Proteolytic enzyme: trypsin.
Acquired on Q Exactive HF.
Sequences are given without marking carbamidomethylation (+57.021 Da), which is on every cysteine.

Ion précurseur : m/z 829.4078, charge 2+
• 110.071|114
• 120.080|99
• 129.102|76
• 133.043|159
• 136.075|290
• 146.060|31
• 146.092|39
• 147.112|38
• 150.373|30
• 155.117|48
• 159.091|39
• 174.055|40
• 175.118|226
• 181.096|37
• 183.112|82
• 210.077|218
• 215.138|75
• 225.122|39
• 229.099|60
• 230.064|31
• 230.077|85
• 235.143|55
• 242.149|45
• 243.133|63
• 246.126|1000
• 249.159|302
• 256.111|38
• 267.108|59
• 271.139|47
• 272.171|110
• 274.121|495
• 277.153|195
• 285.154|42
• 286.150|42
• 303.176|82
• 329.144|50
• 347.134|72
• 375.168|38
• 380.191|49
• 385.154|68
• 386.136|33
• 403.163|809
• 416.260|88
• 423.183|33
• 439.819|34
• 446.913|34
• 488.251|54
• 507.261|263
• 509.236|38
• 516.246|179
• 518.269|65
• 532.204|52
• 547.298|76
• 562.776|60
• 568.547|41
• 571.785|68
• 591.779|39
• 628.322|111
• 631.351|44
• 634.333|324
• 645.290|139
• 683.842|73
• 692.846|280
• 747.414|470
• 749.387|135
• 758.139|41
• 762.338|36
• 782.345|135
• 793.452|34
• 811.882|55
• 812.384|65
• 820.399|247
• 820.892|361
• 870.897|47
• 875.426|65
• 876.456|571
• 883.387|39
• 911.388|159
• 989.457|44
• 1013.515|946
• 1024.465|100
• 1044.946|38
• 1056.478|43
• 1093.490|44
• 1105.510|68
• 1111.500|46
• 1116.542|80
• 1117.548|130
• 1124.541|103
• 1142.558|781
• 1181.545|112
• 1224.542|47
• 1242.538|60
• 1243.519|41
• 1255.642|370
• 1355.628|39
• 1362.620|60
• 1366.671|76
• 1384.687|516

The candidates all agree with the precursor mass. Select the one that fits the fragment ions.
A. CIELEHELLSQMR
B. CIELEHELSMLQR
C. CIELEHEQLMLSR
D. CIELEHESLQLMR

Choose B, CIELEHELSMLQR. b and y ions that find a matching peak: 20 for A, 26 for B, 18 for C and 20 for D.

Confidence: firm, 99%
Marked peaks:
246.126: a2
1013.515: y8
403.163: b3
1142.558: y9
876.456: y7
1384.687: y11
274.121: b2
747.414: y6
1255.642: y10
820.892: p-NH3(2+)
634.333: y5
692.846: y11(2+)
507.261: y8(2+)
820.399: p-H2O(2+)
175.118: y1
516.246: b4
133.043: a1
911.388: b7
645.290: b5
782.345: b6
749.387: y12(2+)
110.071: imm(H)
628.322: y10(2+)
1124.541: y9-H2O
1024.465: b8
416.260: y3
303.176: y2
1366.671: y11-H2O
547.298: y4
215.138: int. IE-CO
683.842: y11-H2O(2+)
571.785: y9(2+)
385.154: b3-H2O
243.133: int. IE
1242.538: b10
562.776: y9-H2O(2+)
267.108: int. EH
488.251: a4
380.191: int. LEH
1224.542: b10-H2O
1111.500: b9
242.149: int. LQ
1093.490: b9-H2O
286.150: y2-NH3
1355.628: b11
225.122: int. IE-H2O
375.168: a3
256.111: b2-H2O
509.236: int. ELEH
Further peaks fit a co-eluting peptide: IYVGNLSYDVEDKDLEDHFSK [z=3] - y1 147.112, b2 277.153, y4 518.269, y6 762.338, y7 875.426, y11 1362.620